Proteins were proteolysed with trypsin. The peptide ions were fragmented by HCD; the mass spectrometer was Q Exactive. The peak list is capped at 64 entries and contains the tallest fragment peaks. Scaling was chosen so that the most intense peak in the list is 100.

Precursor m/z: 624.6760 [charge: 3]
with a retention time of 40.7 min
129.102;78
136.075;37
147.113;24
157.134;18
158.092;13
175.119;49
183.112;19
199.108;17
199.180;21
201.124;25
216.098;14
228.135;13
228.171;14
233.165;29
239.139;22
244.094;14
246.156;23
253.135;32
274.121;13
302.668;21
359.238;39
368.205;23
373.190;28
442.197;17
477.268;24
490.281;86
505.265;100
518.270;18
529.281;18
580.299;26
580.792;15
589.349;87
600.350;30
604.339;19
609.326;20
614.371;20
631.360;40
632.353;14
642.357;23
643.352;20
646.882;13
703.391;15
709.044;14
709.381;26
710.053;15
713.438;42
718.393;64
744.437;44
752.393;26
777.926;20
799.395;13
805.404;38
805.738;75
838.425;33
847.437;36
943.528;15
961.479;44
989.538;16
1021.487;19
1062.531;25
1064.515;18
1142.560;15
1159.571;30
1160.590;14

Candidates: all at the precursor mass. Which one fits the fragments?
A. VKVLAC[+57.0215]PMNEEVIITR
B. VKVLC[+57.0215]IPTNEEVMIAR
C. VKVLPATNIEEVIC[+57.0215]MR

Candidate B: VKVLC[+57.0215]IPTNEEVMIAR. A count of matched b and y ions gives 3 for A, 14 for B and 2 for C.

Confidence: high
Assignments: y1 at 175.119, y2 at 246.156, y3 at 359.238, y4 at 490.281, y5 at 589.349, y6 at 718.393, y7 at 847.437, y8 at 961.479, y9 at 1062.531, y10 at 1159.571, y10^2 at 580.299, b2 at 228.171, b5 at 600.350, b6 at 713.438, y1-NH3 at 158.092, y10-NH3 at 1142.560, internal-VLC[+57.0215] at 373.190, internal-PTNE at 442.197